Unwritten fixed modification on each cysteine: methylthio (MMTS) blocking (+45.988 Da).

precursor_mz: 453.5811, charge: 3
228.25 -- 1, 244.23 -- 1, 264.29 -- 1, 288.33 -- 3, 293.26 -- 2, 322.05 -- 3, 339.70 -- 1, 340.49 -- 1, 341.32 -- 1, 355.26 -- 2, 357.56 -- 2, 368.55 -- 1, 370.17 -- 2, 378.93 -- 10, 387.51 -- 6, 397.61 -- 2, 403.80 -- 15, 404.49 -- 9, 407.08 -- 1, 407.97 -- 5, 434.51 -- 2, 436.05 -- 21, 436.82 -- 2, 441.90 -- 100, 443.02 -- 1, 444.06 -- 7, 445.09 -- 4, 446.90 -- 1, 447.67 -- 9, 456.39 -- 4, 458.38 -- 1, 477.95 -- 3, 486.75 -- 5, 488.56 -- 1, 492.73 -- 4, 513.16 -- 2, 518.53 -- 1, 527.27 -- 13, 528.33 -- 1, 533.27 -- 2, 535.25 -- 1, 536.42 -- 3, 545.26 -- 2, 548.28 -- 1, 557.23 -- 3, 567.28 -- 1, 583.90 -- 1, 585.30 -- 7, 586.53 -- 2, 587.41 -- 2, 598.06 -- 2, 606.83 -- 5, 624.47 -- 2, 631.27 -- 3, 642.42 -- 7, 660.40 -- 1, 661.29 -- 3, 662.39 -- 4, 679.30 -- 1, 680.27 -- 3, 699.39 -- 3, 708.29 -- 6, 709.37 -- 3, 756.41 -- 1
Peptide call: KVEVENDGTVIR - 99%
Modified residues: none
Elemental formula: C57H99N17O21
Precursor mass error: +1.0 ppm
Explained intensity: 25%
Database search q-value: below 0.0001
Peaks accounted for: b(8) 2+ = 436.05, b(10)-H2O 2+ or y(5)-H2O = 527.27, y(7)-H2O 2+ = 378.93, p-H2O 3+ = 447.67, b(5) = 585.30, y(3) = 387.51, b(7) 2+ = 407.97, b(4) = 456.39, b(10) 2+ = 536.42, y(2) = 288.33, b(6) = 699.39

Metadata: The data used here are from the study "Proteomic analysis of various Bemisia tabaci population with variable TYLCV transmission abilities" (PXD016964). The sample material stems from Bemisia tabaci. Recorded for this sample: material: whole adult insects; medium: cotton seedlings. The digest was prepared with trypsin. Acquisition instrument: LTQ Orbitrap Velos. Fragment m/z values are accurate only to about 0.5.